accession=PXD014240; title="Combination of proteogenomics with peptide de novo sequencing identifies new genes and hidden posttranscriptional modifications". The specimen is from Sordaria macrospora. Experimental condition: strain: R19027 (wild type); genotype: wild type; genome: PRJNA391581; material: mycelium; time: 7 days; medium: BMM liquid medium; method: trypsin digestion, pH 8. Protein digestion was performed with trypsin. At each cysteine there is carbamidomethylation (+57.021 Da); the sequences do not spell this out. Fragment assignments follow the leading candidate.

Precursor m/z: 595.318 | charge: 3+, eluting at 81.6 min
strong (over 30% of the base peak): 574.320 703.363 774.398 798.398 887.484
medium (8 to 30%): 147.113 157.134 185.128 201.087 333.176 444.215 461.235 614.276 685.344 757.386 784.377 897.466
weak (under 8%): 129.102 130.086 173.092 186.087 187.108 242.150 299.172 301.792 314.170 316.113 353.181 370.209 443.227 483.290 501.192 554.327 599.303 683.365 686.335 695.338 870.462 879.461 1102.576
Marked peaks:
y1: 147.113
y3: 333.176
y4: 461.235
y5: 574.320
y6: 703.363
y7: 774.398
y8: 887.484
b2: 185.128
b5: 483.290
b6: 554.327
b7: 683.365
b8: 798.398
b9: 897.466
y1-H2O: 129.102
y1-NH3: 130.086
y4-H2O: 443.227
y6-H2O: 685.344
y6-NH3: 686.335
y8-NH3: 870.462
b9-H2O: 879.461
a2: 157.134
int AE-CO: 173.092
int GQ: 186.087
int AE: 201.087
int LQ: 242.150
int LGQ: 299.172
int LAE: 314.170
int AED: 316.113
int ALGQ: 370.209
Putative IDs:
1. IALGQAEDVLAELQGEK [99%]
Matched intensity: 87% | Taxon: Sordaria macrospora